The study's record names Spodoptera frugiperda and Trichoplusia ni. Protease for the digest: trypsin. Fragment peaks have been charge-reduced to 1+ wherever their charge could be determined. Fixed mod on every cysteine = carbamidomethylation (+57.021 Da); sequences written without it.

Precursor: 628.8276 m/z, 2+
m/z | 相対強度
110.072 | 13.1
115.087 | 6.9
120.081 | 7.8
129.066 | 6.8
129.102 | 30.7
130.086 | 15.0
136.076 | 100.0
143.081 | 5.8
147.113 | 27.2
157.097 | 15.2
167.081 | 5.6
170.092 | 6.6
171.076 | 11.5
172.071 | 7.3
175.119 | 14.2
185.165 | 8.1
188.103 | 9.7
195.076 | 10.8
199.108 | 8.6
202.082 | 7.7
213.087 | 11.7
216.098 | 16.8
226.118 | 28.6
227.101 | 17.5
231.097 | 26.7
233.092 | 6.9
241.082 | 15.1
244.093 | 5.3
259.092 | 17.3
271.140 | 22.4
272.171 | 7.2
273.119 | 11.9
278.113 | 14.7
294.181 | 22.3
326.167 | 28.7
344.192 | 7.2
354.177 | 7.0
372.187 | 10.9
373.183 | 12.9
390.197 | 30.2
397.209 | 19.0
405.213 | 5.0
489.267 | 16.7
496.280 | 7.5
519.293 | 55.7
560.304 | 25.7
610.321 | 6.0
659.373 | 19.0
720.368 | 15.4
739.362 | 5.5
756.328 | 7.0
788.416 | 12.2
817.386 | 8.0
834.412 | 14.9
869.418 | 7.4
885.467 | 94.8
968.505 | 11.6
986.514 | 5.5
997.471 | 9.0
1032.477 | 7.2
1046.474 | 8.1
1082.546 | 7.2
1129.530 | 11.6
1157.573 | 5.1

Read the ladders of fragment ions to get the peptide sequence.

The neutral mass is 1255.641 Da for the 2+ precursor at m/z 628.8276.

The y ions, taken from the C-terminus, build up from water plus a proton (19.018):
y1 147.113: +128.095 = K
y3 390.197: +243.084 = maybe D + Q, or E + N, or G + W; order not shown
y4 489.267: +99.070 = V
y5 560.304: +71.037 = A
y6 659.373: +99.069 = V
y7 788.416: +129.043 = E
y8 885.467: +97.051 = P
y9 986.514: +101.047 = T
y11 1157.573: +171.059 = maybe G + N; order not shown
Delta (MH+ - last y): 99.07 = V

The b ladder begins at 1.007 (a proton) and is read from the N-terminus:
b? 157.097: +156.090 = maybe R, or G + V; order not shown
b? 271.140: +114.043 = N
b? 372.187: +101.047 = T

From b 157.097, y 1157.573 and the neutral mass: 57.01 = G

Together the steps give VGNTPEVAV[gap 243.084]K, with each open stretch written as its mass.

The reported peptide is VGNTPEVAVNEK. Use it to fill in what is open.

243.084: NE, 243.086 by calculation
Total: 1255.641 Da calculated, 1255.641 Da from the precursor.

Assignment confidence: 99%
Labelled peaks: 129.10 a2, 130.09 y1-NH3, 147.11 y1, 157.10 b2, 271.14 b3, 273.12 GNT internal, 344.19 a4, 354.18 b4-H2O, 372.19 b4, 390.20 y3, 397.21 PEVA internal, 489.27 y4, 496.28 PEVAV internal, 560.30 y5, 610.32 PEVAVN internal, 659.37 y6, 788.42 y7, 885.47 y8, 968.51 y9-H2O, 986.51 y9, 1082.55 y10-H2O, 1157.57 y11